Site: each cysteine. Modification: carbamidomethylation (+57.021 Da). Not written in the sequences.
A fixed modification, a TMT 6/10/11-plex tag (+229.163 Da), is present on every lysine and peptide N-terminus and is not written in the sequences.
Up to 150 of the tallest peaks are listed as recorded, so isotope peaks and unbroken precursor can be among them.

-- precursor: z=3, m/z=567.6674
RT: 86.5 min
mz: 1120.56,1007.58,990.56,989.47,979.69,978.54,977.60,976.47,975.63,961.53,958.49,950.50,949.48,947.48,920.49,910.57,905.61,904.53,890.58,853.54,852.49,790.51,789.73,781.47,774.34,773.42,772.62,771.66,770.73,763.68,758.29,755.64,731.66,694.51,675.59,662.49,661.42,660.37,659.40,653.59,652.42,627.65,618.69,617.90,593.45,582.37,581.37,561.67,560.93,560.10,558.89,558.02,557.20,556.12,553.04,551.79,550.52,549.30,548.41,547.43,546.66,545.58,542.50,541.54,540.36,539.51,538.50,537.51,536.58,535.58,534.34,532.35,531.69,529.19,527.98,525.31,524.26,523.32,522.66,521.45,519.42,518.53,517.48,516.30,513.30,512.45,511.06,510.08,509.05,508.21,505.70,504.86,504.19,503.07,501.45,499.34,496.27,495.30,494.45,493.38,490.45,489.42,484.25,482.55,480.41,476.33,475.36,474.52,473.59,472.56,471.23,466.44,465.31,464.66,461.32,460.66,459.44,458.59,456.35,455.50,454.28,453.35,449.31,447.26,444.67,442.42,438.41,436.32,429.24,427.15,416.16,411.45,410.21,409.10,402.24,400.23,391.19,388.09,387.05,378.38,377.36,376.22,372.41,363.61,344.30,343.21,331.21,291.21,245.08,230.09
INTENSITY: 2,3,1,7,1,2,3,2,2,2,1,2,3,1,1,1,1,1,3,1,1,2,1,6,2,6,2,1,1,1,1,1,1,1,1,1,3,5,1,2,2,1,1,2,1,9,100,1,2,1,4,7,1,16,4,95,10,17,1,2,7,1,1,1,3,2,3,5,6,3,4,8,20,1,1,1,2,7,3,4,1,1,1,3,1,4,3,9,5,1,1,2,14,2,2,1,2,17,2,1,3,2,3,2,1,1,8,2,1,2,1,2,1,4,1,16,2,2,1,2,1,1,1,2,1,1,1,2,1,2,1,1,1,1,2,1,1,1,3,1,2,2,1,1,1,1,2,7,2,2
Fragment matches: 484.25 is y4; 581.37 is y5 +P; 291.21 is y5(2+); 781.47 is y7 +SL; 521.45 is y9(2+) +LM(ox); 660.37 is b4; 773.42 is b5 +L; 460.66 is b6(2+) +M(ox); 1007.58 is b7 +S; 504.19 is b7(2+); 1120.56 is b8 +L; 989.47 is b7-18; 495.30 is b7-18(2+); 551.79 is b8-18(2+); 582.37 is y5 M+1; 774.34 is b5 M+1; 990.56 is b7-18 M+1
Leading candidate: TESILM(ox)SLPPLVR (confidence 0.99)
Molecular formula: C73[13C]4H134N17[15N]O22S
Monoisotopic mass: 1699.9745 Da
Precursor error: +3.4 ppm
Intensity explained: 47%
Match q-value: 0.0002
Measured neutral mass: 1699.980 Da

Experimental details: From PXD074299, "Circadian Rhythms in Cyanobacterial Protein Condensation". Biological source: Synechococcus elongatus PCC 7942 = FACHB-805. Sample details: strain: PCC 7942; time: dusk; extract: insoluble pellet fraction. The sample was digested using trypsin. Fragmentation was carried out by CID, with Orbitrap Fusion Lumos as the instrument. The fragment scans are low resolution (about ±0.5 m/z).